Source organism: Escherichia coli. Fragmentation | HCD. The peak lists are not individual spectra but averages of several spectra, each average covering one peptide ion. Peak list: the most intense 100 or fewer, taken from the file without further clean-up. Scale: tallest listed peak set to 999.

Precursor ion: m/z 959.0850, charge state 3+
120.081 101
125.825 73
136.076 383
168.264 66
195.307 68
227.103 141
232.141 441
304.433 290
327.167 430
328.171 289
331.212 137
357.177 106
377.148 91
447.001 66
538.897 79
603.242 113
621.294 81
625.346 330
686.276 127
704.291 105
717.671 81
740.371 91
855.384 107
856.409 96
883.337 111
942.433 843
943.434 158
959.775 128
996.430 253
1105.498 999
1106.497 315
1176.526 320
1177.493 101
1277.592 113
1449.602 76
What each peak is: [(232.14, "y2"), (331.21, "y3"), (625.35, "y5"), (740.37, "y6"), (855.38, "y7"), (942.43, "y8"), (1105.50, "y9"), (1176.53, "y10"), (1277.59, "y11"), (1449.60, "y13"), (357.18, "b4"), (621.29, "b6"), (883.34, "b8"), (996.43, "b9"), (227.10, "int PE"), (377.15, "int FGGD"), (603.24, "int PEFGGD"), (120.08, "imm. F"), (136.08, "imm. Y"), (943.43, "y8 13C"), (1106.50, "y9 13C")]
Call: DALGYTDM(ox)LPEFGGDTAYSDDFFVGR
P(correct): 0.99
Alternative assignments: none close
Mods: oxidation on M8
Protein match: Outer membrane porin F (ompF, P02931)
Residues: 129-154
Species: Escherichia coli